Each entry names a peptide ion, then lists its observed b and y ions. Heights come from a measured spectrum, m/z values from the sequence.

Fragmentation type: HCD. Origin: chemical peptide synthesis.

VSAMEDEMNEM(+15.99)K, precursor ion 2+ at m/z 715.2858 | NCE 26
* 147.113(90) = y1
* 187.108(260) = b2
* 258.145(260) = b3
* 294.148(170) = y2
* 389.185(110) = b4
* 423.191(80) = y3
* 518.228(90) = b5
* 521.197(30) = y8++
* 537.234(230) = y4
* 586.717(230) = y9++
* 622.236(250) = y10++
* 633.255(50) = b6
* 665.752(180) = y11++
* 668.274(220) = y5
* 762.297(40) = b7
* 797.317(230) = y6
* 893.338(20) = b8
* 912.344(799) = y7
* 1007.381(20) = b9
* 1041.386(999) = y8
* 1136.423(40) = b10
* 1172.427(519) = y9
* 1243.464(490) = y10
* 1283.459(20) = b11
* 1330.496(290) = y11

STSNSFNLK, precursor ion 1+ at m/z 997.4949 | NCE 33
* 147.113(230) = y1
* 189.087(200) = b2
* 260.197(270) = y2
* 374.240(999) = y3
* 390.162(210) = b4
* 477.194(400) = b5
* 521.308(669) = y4
* 608.340(450) = y5
* 624.262(130) = b6
* 722.383(190) = y6
* 738.305(200) = b7
* 809.415(380) = y7
* 851.389(390) = b8
* 910.463(110) = y8

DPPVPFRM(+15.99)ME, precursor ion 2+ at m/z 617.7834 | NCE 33
* 148.060(270) = y1
* 213.087(340) = b2
* 310.140(549) = b3
* 409.208(170) = b4
* 413.683(160) = y6++
* 560.270(130) = y9++
* 582.237(20) = y4
* 729.306(40) = y5
* 826.359(999) = y6
* 925.427(90) = y7
* 1022.480(579) = y8

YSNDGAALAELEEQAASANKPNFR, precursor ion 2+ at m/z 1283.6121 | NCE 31
* 175.119(140) = y1
* 251.103(30) = b2
* 322.187(50) = y2
* 365.146(20) = b3
* 436.230(50) = y3
* 480.173(80) = b4
* 533.283(999) = y4
* 537.194(10) = b5
* 608.231(50) = b6
* 661.378(180) = y5
* 679.268(90) = b7
* 731.358(20) = y13++
* 787.900(20) = y14++
* 792.352(90) = b8
* 863.389(60) = b9
* 887.940(30) = y16++
* 933.490(360) = y8
* 944.482(50) = y17++
* 980.000(80) = y18++
* 992.432(70) = b10
* 1004.527(330) = y9
* 1015.519(40) = y19++
* 1044.029(220) = y20++
* 1075.564(280) = y10
* 1101.543(30) = y21++
* 1105.516(40) = b11
* 1202.080(20) = y23++
* 1203.623(230) = y11
* 1234.559(30) = b12
* 1332.666(250) = y12
* 1363.601(30) = b13
* 1461.708(250) = y13
* 1574.792(250) = y14
* 1703.835(220) = y15
* 1774.872(270) = y16
* 1905.846(10) = b19
* 1958.993(50) = y18

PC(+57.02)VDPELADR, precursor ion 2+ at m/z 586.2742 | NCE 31
* 175.119(110) = y1
* 258.091(430) = b2
* 290.146(10) = y2
* 350.685(20) = y6++
* 357.159(80) = b3
* 361.183(30) = y3
* 472.186(210) = b4
* 474.267(70) = y4
* 537.748(30) = y9++
* 603.310(20) = y5
* 700.362(999) = y6
* 815.389(260) = y7
* 914.458(280) = y8
* 1074.488(200) = y9

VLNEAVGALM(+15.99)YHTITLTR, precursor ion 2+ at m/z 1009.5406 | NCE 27
* 175.119(180) = y1
* 327.203(140) = b3
* 456.245(100) = b4
* 490.298(320) = y4
* 527.282(290) = b5
* 603.382(120) = y5
* 626.351(120) = b6
* 696.869(180) = y12++
* 704.430(220) = y6
* 746.403(280) = y13++
* 754.409(200) = b8
* 781.922(230) = y14++
* 841.489(180) = y7
* 846.443(140) = y15++
* 903.464(470) = y16++
* 1004.552(340) = y8
* 1151.588(330) = y9
* 1264.672(320) = y10
* 1335.709(120) = y11
* 1392.730(999) = y12
* 1491.799(350) = y13
* 1562.836(150) = y14

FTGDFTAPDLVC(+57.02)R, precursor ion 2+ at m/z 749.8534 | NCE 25
* 175.119(20) = y1
* 249.123(160) = b2
* 306.145(10) = b3
* 335.150(60) = y2
* 421.172(210) = b4
* 434.218(40) = y3
* 539.771(10) = y9++
* 547.302(70) = y4
* 568.240(80) = b5
* 662.329(20) = y5
* 669.288(60) = b6
* 676.319(40) = y12++
* 740.325(100) = b7
* 759.382(999) = y6
* 830.419(450) = y7
* 931.467(500) = y8
* 1065.489(10) = b10
* 1078.535(220) = y9
* 1193.562(60) = y10
* 1250.583(320) = y11
* 1351.631(20) = y12

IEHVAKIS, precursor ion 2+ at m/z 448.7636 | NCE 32
* 106.050(250) = y1
* 110.071(569) = immonium H
* 219.134(230) = y2
* 243.134(240) = b2
* 327.700(999) = y6++
* 339.700(170) = b6++
* 347.229(140) = y3
* 380.193(899) = b3
* 392.222(180) = y7++
* 396.242(210) = b7++
* 418.266(350) = y4
* 479.261(430) = b4
* 517.334(220) = y5
* 550.298(410) = b5
* 654.393(270) = y6
* 678.393(320) = b6
* 783.436(70) = y7

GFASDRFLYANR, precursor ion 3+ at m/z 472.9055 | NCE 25
* 205.097(120) = b2
* 276.134(20) = b3
* 360.199(20) = y3
* 470.262(30) = y7++
* 523.262(60) = y4
* 527.775(30) = y8++
* 571.291(300) = y9++
* 606.810(999) = y10++

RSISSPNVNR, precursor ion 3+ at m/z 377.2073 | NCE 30
* 175.119(250) = y1
* 244.140(110) = b2
* 266.148(30) = b5++
* 289.162(320) = y2
* 300.167(519) = y5++
* 343.683(10) = y6++
* 357.224(340) = b3
* 388.230(559) = y3
* 444.257(350) = b4
* 502.273(999) = y4
* 531.289(989) = b5
* 599.326(669) = y5
* 686.358(50) = y6
* 742.384(130) = b7